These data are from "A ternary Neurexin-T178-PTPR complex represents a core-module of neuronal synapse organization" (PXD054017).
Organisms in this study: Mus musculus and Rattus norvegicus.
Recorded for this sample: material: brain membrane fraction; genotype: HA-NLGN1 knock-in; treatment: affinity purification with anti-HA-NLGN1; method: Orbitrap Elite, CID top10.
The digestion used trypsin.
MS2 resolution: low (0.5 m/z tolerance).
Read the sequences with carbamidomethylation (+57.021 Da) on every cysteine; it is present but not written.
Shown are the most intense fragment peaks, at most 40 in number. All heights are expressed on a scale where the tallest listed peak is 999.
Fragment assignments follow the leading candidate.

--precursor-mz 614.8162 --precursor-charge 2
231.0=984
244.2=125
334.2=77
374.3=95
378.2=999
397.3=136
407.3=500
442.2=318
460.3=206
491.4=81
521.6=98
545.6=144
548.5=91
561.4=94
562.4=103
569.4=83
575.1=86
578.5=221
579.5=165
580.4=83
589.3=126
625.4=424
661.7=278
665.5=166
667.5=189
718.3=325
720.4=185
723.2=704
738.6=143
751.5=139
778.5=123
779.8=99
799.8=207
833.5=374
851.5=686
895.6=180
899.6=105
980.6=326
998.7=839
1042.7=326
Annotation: 231.0 is y2 +PD; 378.2 is y3 +F; 491.4 is y4 +L; 751.5 is y6 +FL; 895.6 is y8 +SG; 1042.7 is y9 +F; 334.2 is b3 +SVF; 625.4 is b6 +SGF; 738.6 is b7 +L; 851.5 is b8 +L; 998.7 is b9 +F; 460.3 is b5-H2O; 720.4 is b7-H2O; 833.5 is b8-H2O; 980.6 is b9-H2O
First choice: SVFSGFLLFPD - 0.99
Elemental formula: C61H85N11O16 | Theoretical neutral mass: 1227.6176 Da | Precursor mass error: +0.2 ppm | Matched intensity: 56% | Backbone bonds with an ion: 7 of 10 | Measured neutral mass: 1227.618 Da | Peptide ends: one end was not made by the enzyme